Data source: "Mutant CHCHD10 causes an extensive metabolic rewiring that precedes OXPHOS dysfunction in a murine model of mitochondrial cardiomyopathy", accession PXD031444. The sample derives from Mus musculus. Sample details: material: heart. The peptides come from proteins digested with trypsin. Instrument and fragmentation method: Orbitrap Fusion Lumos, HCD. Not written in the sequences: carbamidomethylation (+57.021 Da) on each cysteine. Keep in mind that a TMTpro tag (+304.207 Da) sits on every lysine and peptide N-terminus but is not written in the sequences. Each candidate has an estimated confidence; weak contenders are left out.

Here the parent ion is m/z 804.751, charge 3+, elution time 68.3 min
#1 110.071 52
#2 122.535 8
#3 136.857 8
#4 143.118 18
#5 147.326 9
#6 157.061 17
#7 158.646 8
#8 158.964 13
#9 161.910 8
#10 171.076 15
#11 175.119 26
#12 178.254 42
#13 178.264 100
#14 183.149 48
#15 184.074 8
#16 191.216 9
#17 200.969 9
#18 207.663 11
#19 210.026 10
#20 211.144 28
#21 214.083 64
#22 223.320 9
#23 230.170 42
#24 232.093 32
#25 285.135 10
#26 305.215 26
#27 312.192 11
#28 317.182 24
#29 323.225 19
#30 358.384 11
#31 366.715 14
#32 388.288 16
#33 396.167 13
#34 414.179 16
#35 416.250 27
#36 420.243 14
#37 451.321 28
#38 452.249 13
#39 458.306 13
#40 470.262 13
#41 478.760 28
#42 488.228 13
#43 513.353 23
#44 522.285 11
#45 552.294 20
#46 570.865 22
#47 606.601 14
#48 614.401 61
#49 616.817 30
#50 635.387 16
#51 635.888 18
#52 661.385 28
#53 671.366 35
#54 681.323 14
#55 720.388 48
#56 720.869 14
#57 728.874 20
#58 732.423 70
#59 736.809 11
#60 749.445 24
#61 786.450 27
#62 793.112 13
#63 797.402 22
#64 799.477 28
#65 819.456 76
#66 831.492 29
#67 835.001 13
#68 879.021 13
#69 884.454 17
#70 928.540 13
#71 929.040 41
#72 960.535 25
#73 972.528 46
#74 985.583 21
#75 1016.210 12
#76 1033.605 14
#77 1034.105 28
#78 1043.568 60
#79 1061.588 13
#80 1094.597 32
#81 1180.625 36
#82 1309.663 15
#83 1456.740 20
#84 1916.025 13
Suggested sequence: DGTAAVHFEHAWGDGVAVLR
Confidence in the match: 0.99
Modified residues: only the fixed ones
Theoretical neutral mass: 2411.2307 Da
Share of listed intensity explained: 35%
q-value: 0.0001
Source protein: Carnitine O-palmitoyltransferase 2, mitochondrial (Cpt2, P52825)
Position in protein: 363-382
Species: Mus musculus
Neutral mass: 2411.231 Da
Stretches of unproven order: G2-A5, G13-D14, G15-V16, A17-L19
Fragment assignments: 110.07 -> immonium H, 175.12 -> y(1)+, 305.22 -> tag ion, 396.17 -> int(HFE-H2O), 414.18 -> int(HFE), 420.24 -> b(1)+, 458.31 -> y(4)+, 478.76 -> b(7)++, 522.29 -> y(10)++, 552.29 -> b(8)++, 614.40 -> y(6)+, 616.82 -> b(9)++, 720.39 -> b(5)+, 720.87 -> b(11)++, 728.87 -> y(13)++, 786.45 -> y(8)+, 797.40 -> y(14)++, 819.46 -> b(6)+, 972.53 -> y(9)+, 1043.57 -> y(10)+, 1180.63 -> y(11)+, 1309.66 -> y(12)+, 1456.74 -> y(13)+